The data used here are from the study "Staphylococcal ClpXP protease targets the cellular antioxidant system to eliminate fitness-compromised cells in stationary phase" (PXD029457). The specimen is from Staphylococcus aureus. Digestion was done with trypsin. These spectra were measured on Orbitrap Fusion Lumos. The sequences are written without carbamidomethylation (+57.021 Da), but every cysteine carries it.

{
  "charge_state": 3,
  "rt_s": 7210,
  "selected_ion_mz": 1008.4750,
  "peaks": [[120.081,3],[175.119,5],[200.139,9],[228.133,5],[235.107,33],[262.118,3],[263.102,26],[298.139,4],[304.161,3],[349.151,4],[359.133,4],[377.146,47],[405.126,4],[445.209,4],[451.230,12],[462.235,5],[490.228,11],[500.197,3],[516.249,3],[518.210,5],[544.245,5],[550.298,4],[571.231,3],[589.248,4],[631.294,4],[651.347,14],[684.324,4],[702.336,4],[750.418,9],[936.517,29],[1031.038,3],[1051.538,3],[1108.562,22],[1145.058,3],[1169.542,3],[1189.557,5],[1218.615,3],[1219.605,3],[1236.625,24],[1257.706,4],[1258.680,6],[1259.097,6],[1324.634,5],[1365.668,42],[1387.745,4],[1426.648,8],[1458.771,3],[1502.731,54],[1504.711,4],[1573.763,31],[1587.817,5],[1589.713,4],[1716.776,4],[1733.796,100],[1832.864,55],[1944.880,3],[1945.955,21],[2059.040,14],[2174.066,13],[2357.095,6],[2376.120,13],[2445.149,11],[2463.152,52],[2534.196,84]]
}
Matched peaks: {"1733.796": "y15", "2534.196": "y23", "1832.864": "y16", "1502.731": "y13", "2463.152": "y22", "377.146": "b3", "1365.668": "y12", "235.107": "a2", "1573.763": "y14", "936.517": "y8", "263.102": "b2", "1236.625": "y11", "1108.562": "y10", "1945.955": "y17", "2059.040": "y18", "651.347": "y5", "2174.066": "y19", "2376.120": "y21", "451.230": "y3", "2445.149": "y22-H2O", "490.228": "b4", "200.139": "internal NI-CO", "750.418": "y6", "1259.097": "y23-NH3^2", "175.119": "y1", "462.235": "a4", "544.245": "b5-NH3", "228.133": "internal NI", "405.126": "internal SSDD", "550.298": "y4", "359.133": "b3-H2O", "349.151": "a3", "1716.776": "y15-NH3", "304.161": "y2", "1145.058": "y20^2", "120.081": "imm F", "1051.538": "y9", "1219.605": "y11-NH3", "262.118": "internal FN", "1218.615": "y11-H2O"}
Leading candidate: DFNIASSDDLLVCAHEQGDSVVTVFER
Estimated confidence: 0.98
Could also be: n/a
Modifications: only the fixed ones
Formula: C129H199N35O47S
Calculated mass: 3022.3978 Da
Error: +1.8 ppm
Intensity explained: 88%
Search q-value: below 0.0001
Source protein: Uncharacterized protein SAV1921 (SAV1921, Q99SW6)
Position in protein: 292-318
Precursor neutral mass: 3022.403 Da